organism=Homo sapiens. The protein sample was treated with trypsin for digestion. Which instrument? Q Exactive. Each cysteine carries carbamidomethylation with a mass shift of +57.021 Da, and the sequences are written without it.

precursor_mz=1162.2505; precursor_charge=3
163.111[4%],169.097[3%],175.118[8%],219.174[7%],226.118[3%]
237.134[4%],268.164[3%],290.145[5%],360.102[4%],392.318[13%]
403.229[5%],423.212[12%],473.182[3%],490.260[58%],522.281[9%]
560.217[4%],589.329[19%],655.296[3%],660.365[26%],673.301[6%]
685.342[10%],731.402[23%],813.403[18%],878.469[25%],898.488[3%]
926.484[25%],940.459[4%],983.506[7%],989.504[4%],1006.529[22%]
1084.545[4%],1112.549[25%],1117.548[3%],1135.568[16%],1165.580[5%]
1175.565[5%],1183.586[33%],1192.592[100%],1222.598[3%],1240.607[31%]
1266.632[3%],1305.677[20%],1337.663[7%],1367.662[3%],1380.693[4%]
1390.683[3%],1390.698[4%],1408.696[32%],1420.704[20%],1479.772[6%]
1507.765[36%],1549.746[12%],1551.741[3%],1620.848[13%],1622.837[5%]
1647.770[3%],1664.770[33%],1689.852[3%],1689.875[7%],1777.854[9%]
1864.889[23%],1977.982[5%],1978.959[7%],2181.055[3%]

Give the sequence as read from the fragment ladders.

The precursor m/z of 1162.2505 at charge 3+ translates to a neutral mass of 3483.730 Da.

Reading the y ions from the C-terminus, with water plus a proton (19.018) as the start:
y1 175.118: +156.100 = R
y2 290.145: +115.027 = D
y3 403.229: +113.084 = L/I
y4 490.260: +87.031 = S
y5 589.329: +99.069 = V
y6 660.365: +71.036 = A
y7 731.402: +71.037 = A
y8 878.469: +147.067 = F
y9 1006.529: +128.060 = Q
y10 1135.568: +129.039 = E
y11 1192.592: +57.024 = G
y12 1305.677: +113.085 = L/I
y13 1420.704: +115.027 = D
y14 1549.746: +129.042 = E
y15 1664.770: +115.024 = D
y16 1777.854: +113.084 = L/I
y17 1864.889: +87.035 = S
y18 1977.982: +113.093 = L/I
Step from the final y ion to the whole peptide (MH+): 1506.75 = a gap, left open

b series read N-terminus first; origin at a proton (1.007):
b2 237.134: +236.127 = perhaps H + V (order unknown)
b3 423.212: +186.078 = W
b4 522.281: +99.069 = V
b5 685.342: +163.061 = Y
b6 813.403: +128.061 = Q
b7 926.484: +113.081 = L/I
b8 983.506: +57.022 = G
b9 1112.549: +129.043 = E
b10 1183.586: +71.037 = A
b11 1240.607: +57.021 = G
b12 1337.663: +97.056 = P
b13 1408.696: +71.033 = A
b14 1507.765: +99.069 = V
b15 1620.848: +113.083 = L/I

That gives [gap 236.127]WVYQLGEAGPAVLSLDEDLGEQFAAVSLDR; these steps do not settle the rest. Any L could be I.

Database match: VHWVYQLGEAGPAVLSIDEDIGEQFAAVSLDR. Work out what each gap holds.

236.127 Da is VH, whose residues add up to 236.127.
The whole peptide comes to 3483.731 Da, against 3483.730 measured.

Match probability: 99%
Ions assigned:
175.118 → y_1
290.145 → y_2
403.229 → y_3
490.260 → y_4
589.329 → y_5
660.365 → y_6
731.402 → y_7
878.469 → y_8
1006.529 → y_9
1135.568 → y_10
1192.592 → y_11
1305.677 → y_12
1420.704 → y_13
1549.746 → y_14
1664.770 → y_15
1777.854 → y_16
1864.889 → y_17
1977.982 → y_18
237.134 → b_2
423.212 → b_3
522.281 → b_4
685.342 → b_5
813.403 → b_6
926.484 → b_7
983.506 → b_8
1112.549 → b_9
1183.586 → b_10
1240.607 → b_11
1337.663 → b_12
1408.696 → b_13
1507.765 → b_14
1620.848 → b_15
1175.565 → y_11-17
1165.580 → b_10-18
1222.598 → b_11-18
1390.683 → b_13-18
1689.875 → b_16-18
898.488 → a_7
1380.693 → a_13
1479.772 → a_14
169.097 → PA internal
226.118 → AGP internal
268.164 → PAV internal
360.102 → DED internal